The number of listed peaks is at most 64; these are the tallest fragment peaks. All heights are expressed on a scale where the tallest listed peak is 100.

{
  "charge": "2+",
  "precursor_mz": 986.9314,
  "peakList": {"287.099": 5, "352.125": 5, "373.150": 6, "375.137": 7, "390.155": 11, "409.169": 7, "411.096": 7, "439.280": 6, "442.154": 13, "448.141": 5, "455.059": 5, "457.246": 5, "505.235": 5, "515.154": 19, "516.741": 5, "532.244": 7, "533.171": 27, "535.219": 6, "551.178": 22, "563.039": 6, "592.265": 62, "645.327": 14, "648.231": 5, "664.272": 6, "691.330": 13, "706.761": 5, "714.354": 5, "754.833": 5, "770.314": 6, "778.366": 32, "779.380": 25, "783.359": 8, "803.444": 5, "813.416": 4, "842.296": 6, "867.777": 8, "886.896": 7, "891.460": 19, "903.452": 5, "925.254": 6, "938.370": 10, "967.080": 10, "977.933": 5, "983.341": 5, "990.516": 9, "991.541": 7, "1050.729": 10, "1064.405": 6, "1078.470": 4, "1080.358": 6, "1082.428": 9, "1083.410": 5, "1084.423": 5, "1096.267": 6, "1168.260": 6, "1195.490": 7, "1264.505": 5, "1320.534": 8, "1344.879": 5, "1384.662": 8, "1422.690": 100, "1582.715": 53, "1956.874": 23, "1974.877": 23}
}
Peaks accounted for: 505.235: y4, 592.265: y5, 691.330: y6, 778.366: y7, 891.460: y8, 990.516: y9, 1422.690: y13, 1582.715: y14, 551.178: b5, 648.231: b6, 983.341: b9, 1082.428: b10, 1195.490: b11, 783.359: y14-NH3(2+), 533.171: b5-H2O, 1064.405: b10-H2O, 1264.505: b12-H2O, 977.933: parent-H2O(2+), 532.244: PGDYV internal, 645.327: PGDYVL internal
Proposed peptide: DSSTC[Carbamidomethyl]PGDYVLSVSENSR, probability 99%
Mods: carbamidomethylation on C5
Elemental formula: C79H125N23O34S
Calculated monoisotopic mass: 1971.8480 Da
Explained intensity: 54%
Bond coverage: 9 of 17
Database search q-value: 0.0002
Protein match: Crk-like protein (CRKL, P46109)
Position in protein: 40-57
Observed mass: 1971.848 Da
Residues the ladder does not order: D1-T4, G7-Y9, E15-R18

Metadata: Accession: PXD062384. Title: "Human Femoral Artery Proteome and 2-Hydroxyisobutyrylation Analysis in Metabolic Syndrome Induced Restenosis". organism=Homo sapiens. Digested with trypsin. Acquired on timsTOF Pro. Fragments with a clear isotope pattern were recalculated as singly charged ions.